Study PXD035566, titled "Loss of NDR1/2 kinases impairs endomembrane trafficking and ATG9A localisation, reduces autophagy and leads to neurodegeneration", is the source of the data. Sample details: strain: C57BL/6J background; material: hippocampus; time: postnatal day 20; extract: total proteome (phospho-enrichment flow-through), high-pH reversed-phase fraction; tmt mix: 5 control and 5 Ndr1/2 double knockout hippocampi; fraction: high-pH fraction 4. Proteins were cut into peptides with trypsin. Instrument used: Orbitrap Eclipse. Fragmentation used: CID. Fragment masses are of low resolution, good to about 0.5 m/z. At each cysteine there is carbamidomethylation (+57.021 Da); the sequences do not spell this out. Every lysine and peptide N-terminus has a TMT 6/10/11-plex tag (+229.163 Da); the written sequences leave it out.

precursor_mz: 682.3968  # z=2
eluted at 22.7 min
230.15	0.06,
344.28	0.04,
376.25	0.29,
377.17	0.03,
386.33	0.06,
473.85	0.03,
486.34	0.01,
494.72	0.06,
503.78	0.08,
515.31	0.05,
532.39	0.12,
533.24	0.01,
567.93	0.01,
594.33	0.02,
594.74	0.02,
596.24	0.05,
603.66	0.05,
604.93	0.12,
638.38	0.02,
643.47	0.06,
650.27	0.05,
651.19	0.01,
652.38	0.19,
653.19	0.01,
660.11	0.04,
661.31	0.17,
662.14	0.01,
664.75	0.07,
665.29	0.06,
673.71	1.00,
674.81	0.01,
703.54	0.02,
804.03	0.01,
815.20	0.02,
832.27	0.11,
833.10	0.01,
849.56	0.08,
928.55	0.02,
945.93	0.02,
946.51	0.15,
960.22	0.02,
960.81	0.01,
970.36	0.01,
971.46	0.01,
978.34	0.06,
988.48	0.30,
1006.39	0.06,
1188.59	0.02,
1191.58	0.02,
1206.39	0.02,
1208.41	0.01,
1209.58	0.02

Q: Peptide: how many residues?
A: Its length is 7 residues.

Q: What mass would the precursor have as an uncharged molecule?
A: 1362.779 Da, i.e. (m/z − 1.00728) × 2.

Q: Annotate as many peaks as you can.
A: y(1) +K at 376.25; y(2) +R at 532.39; y(3) +E at 661.31; y(5) +GM at 849.56; y(6) +E at 978.34; b(1) +R at 386.33; b(5) at 832.27; b(6) +R at 988.48; y(3)-18 at 643.47; precursor-18(2+) at 673.71; y(1) isotope at 377.17; y(2) isotope at 533.24; y(3) isotope at 662.14; b(5) isotope at 833.10

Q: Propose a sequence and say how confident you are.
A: REGMERK [fairly confident, 90%]

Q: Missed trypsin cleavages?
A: 2 (after R1 and R6).